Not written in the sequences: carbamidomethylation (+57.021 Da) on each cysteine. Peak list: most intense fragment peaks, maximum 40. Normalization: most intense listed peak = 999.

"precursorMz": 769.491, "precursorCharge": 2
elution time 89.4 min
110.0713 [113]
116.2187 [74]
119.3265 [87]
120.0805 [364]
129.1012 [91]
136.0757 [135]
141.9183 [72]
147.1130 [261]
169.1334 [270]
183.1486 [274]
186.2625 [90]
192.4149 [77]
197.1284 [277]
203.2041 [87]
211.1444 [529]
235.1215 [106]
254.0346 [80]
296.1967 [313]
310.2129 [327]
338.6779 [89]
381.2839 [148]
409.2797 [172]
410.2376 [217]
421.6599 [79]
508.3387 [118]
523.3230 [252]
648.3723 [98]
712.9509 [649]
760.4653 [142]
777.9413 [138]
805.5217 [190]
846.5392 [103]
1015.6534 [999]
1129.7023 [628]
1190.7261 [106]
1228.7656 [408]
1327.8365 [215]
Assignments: 147.1130 y1 +K, 805.5217 y7, 1015.6534 y9 +PL, 508.3387 y9^2, 1129.7023 y10 +N, 1228.7656 y11 +V, 1327.8365 y12 +V, 712.9509 y13^2 +P, 211.1444 b2 +IP, 310.2129 b3 +V, 409.2797 b4 +V, 523.3230 b5 +N, 846.5392 b8 +PLL, 129.1012 y1-H2O, 183.1486 a2, 381.2839 a4, 169.1334 int. PV-CO, 197.1284 int. PV, 296.1967 int. PVV, 410.2376 int. PVVN, 120.0805 Imm-F
Rank 1: IPVVNPLLAFTLIK (prob. 0.99)
Molecular formula: C76H128N16O17
Calculated mass: 1536.9643 Da
Intensity explained: 81%
Bond coverage: 8 of 13
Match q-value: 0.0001
Source protein: Prolyl 4-hydroxylase subunit alpha-3 (P4ha3, H7BX23)
Protein's organism: Mus musculus
Measured neutral mass: 1536.967 Da
Residues whose order the peaks leave open: P6-L7, A9-I13

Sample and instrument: Sample: Mus musculus. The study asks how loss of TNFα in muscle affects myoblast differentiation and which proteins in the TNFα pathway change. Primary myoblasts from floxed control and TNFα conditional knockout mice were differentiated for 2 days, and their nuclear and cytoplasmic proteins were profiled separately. Experimental condition: material: primary myoblasts; genotype: floxed control (Tnf flox); time: 2 days differentiation; extract: nuclear protein fraction. The enzyme used for digestion was trypsin. Recorded with HCD fragmentation (instrument: Orbitrap Exploris 480).